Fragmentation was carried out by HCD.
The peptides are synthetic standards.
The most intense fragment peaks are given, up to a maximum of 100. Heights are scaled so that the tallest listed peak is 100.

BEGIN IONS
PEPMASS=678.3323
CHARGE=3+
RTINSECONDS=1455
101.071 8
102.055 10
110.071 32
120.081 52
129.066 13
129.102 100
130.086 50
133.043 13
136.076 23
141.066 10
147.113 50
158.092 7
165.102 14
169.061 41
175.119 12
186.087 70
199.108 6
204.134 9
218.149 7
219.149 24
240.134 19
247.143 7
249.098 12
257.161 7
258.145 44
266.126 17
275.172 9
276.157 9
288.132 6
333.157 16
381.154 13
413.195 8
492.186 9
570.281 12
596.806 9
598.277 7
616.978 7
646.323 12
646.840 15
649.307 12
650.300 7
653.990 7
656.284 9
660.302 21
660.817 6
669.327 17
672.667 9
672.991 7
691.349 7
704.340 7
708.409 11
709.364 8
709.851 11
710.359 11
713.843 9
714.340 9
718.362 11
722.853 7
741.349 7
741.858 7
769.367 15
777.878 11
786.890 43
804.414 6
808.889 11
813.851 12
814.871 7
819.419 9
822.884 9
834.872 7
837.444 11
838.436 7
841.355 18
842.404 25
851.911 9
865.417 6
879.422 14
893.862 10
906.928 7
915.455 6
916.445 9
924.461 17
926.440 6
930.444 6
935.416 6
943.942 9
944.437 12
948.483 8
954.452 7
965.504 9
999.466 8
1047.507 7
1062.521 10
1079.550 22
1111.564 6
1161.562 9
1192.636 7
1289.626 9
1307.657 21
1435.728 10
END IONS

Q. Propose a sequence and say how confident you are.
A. GQFQHQDINQERYLEK
Estimated probability: 99%

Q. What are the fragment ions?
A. 147.113 -> y1, 276.157 -> y2, 708.409 -> y5, 837.444 -> y6, 965.504 -> y7, 1079.550 -> y8, 1192.636 -> y9, 1307.657 -> y10, 1435.728 -> y11, 718.362 -> y11 2+, 786.890 -> y12 2+, 924.461 -> y14 2+, 186.087 -> b2, 333.157 -> b3, 598.277 -> b5, 841.355 -> b7, 954.452 -> b8, 741.349 -> b12 2+, 822.884 -> b13 2+, 879.422 -> b14 2+, 943.942 -> b15 2+, 129.102 -> y1-H2O, 130.086 -> y1-NH3, 258.145 -> y2-H2O, 948.483 -> y7-NH3, 1062.521 -> y8-NH3, 1289.626 -> y10-H2O, 709.364 -> y11-H2O 2+, 709.851 -> y11-NH3 2+, 777.878 -> y12-H2O 2+, 842.404 -> y13-NH3 2+, 915.455 -> y14-H2O 2+, 169.061 -> b2-NH3, 935.416 -> b15-NH3 2+, 158.092 -> a2, 570.281 -> a5, 672.667 -> parent-NH3 3+, 266.126 -> int QH, 381.154 -> int HQD, 413.195 -> int FQH, 101.071 -> imm(Q), 102.055 -> imm(E), 110.071 -> imm(H), 120.081 -> imm(F), 136.076 -> imm(Y), 710.359 -> y11-NH3 2+ isotope, 944.437 -> b15 2+ isotope

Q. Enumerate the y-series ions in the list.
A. y1, y2, y5, y6, y7, y8, y9, y10, y11, y12 and y14.

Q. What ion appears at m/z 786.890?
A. It is y12 2+ at m/z 786.890: the last 12 residues (HQDINQERYLEK), charge 2+.

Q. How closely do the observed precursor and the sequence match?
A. A theoretical m/z of 678.3327 puts the error at -0.6 ppm.

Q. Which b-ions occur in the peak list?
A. b2, b3, b5, b7, b8, b12, b13, b14 and b15.